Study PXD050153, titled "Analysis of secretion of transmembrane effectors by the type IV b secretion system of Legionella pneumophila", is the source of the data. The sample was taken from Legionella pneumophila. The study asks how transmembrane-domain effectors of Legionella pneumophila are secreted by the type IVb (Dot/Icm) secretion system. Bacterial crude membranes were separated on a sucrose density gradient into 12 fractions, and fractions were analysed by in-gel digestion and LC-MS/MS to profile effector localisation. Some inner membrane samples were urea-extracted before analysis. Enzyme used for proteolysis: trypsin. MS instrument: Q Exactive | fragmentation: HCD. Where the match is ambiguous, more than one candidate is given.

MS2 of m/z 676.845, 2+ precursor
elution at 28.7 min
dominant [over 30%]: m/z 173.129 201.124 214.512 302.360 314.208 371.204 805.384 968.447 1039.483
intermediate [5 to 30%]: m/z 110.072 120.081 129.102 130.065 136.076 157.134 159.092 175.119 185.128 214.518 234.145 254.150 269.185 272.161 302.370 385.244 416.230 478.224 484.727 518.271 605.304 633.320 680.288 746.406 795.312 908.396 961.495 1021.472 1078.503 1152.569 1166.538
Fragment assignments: imm(H) (110.072), imm(F) (120.081), y_1-H2O (129.102), imm(Y) (136.076), LA-CO internal (157.134), a_2 (173.129), LA internal (185.128), b_2 (201.124), y_2 (234.145), b_3 (314.208), y_3 (371.204), b_4 (385.244), y_8++ (484.727), y_4 (518.271), y_5 (605.304), y_7 (805.384), y_8 (968.447), y_9-H2O (1021.472), y_9 (1039.483), y_10 (1152.569)
Candidate: SLLAYEASFHSK (0.99)
Molecular formula: C62H93N15O19
Bond coverage: 8 of 11
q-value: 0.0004